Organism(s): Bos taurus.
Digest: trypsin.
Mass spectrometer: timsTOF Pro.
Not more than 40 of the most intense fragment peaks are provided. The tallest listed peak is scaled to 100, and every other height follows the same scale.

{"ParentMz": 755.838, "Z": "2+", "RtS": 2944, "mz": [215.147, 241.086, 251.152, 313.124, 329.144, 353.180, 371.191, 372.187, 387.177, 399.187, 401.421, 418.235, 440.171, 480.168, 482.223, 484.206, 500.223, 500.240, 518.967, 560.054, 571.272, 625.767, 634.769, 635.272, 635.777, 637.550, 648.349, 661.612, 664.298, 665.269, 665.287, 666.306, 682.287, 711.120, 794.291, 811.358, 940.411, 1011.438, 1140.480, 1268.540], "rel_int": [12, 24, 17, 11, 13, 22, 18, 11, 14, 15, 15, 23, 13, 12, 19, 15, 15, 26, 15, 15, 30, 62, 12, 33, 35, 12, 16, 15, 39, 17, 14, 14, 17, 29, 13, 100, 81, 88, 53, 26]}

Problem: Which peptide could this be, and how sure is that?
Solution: EIQEAEFMDEAAK
How sure: confident
Alternative assignments: none found

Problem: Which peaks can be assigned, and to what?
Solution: internal QEA at 329.14, b3-H2O+ at 353.18, b3+ at 371.19, y4+ at 418.24, b4-H2O+ at 482.22, b4+ at 500.24, b5+ at 571.27, y11-H2O++ at 625.77, y11++ at 634.77, y6+ at 664.30, y7+ at 811.36, y8+ at 940.41, y9+ at 1011.44, y10+ at 1140.48, y11+ at 1268.54

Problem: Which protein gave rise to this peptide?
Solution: Protein 4.1 (EPB41L2, A0A3Q1LWK1), residues 167 to 179.

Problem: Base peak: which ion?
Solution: m/z 811.358 is due to y7+, that is, the last 7 residues (FMDEAAK), charge 1+.

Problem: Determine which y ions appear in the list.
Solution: y4, y6, y7, y8, y9, y10 and y11.

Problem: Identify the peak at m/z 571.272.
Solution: That's b5+ at m/z 571.272, in other words the first 5 residues (EIQEA), charge 1+.